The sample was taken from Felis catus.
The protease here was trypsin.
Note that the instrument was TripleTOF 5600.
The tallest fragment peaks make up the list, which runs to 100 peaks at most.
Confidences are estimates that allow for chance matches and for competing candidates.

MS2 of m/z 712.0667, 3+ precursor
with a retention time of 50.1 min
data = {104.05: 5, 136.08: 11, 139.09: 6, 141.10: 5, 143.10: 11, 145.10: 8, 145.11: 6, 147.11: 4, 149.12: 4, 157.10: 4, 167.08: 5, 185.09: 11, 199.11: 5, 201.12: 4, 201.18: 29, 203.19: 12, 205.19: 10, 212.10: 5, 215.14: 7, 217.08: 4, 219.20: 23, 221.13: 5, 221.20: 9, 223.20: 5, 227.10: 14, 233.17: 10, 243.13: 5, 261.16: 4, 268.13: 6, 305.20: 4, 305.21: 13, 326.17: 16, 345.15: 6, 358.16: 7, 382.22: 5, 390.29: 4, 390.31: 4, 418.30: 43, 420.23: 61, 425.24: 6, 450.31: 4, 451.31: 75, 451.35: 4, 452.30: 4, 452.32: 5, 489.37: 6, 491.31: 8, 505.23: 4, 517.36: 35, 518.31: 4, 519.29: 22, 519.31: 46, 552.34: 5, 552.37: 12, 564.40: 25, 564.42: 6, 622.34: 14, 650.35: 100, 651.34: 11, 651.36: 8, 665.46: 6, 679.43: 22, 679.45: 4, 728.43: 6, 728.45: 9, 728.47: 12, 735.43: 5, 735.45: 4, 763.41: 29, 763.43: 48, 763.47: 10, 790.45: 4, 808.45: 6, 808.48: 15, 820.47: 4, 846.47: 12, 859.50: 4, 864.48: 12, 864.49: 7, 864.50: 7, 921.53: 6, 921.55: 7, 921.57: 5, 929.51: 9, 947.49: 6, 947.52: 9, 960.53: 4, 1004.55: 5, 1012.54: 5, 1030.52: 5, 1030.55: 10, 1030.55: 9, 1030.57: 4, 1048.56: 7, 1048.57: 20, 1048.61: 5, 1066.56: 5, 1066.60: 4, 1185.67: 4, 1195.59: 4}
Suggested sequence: (itraq8)-DVMLTTTFLEDIK(itraq8)
Reliability: secure
Could also be: none in contention
Elemental formula: C82[13C]14H160N20[15N]2O29S
Monoisotopic mass: 2133.1853 Da
Bonds covered: 11 of 12
Source protein: Complement component C9 (C9, A0ABI8A5A3)
Position in protein: 317-329
Matched peaks:
ion	m/z
immonium M	104.05
int(LT)	215.14
int(FL-CO)	233.17
int(LE)	243.13
int(FL)	261.16
whole tag	305.21
int(LED)	358.16
b1	420.23
y1	451.31
a2	491.31
int(FLED)	505.23
b2	519.31
y2	564.40
a3	622.34
b3	650.35
y3	679.43
a4	735.43
b4	763.43
y4-H2O	790.45
y11++	808.45
y4	808.48
b5-H2O	846.47
b5	864.48
y5	921.55
b6-H2O	947.52
b7-H2O	1048.56
b7	1066.56